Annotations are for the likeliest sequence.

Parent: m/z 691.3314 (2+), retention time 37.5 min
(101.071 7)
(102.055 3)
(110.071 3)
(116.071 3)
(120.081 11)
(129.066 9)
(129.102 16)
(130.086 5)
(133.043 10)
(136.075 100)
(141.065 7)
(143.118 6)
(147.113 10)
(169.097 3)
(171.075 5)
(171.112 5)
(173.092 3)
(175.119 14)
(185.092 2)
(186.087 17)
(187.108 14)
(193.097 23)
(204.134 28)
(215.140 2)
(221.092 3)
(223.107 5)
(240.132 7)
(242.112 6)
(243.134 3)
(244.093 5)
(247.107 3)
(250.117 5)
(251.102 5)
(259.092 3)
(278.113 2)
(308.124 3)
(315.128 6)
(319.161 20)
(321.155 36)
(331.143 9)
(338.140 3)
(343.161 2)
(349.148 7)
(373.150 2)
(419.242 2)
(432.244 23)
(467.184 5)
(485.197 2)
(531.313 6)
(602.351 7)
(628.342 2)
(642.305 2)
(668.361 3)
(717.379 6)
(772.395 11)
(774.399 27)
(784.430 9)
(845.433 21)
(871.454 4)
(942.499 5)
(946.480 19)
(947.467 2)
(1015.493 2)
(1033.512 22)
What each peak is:
- 147.113: y1 +K
- 204.134: y2 +G
- 319.161: y3 +D
- 432.244: y4 +L
- 531.313: y5 +V
- 602.351: y6 +A
- 717.379: y7 +D
- 774.399: y8 +G
- 845.433: y9 +A
- 946.480: y10 +T
- 1033.512: y11 +S
- 129.066: b2 +AG
- 186.087: b3 +G
- 349.148: b4 +Y
- 129.102: y1-H2O
- 130.086: y1-NH3
- 187.108: y2-NH3
- 331.143: b4-H2O
- 101.071: a2
- 321.155: a4
- 143.118: int. AV-CO
- 171.112: int. AV
- 173.092: int. TA
- 193.097: int. GY-CO
- 221.092: int. GY
- 223.107: int. YS-CO
- 244.093: int. AGD
- 251.102: int. YS
- 278.113: int. GGY
- 308.124: int. GYS
- 315.128: int. AGDA
- 343.161: int. GDAV
- 136.075: Y immonium
Best hit: AGGYSTAGDAVLDGK, probability 0.99
Mods: none; Formula: C58H92N16O23; Calculated mass: 1380.6521 Da; Precursor error: -2.8 ppm; Cleavages seen: 13 of 14; Protein match: Nop domain-containing protein (PANT1444_LOCUS20872, A0A7S0NG10); Location: 428-442; Order not fixed by the main ion series: A1-G2

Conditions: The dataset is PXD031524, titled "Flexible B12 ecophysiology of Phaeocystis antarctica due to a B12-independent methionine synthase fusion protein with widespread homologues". The analysed material came from Phaeocystis antarctica. Digestion: trypsin. Instrument = Q Exactive.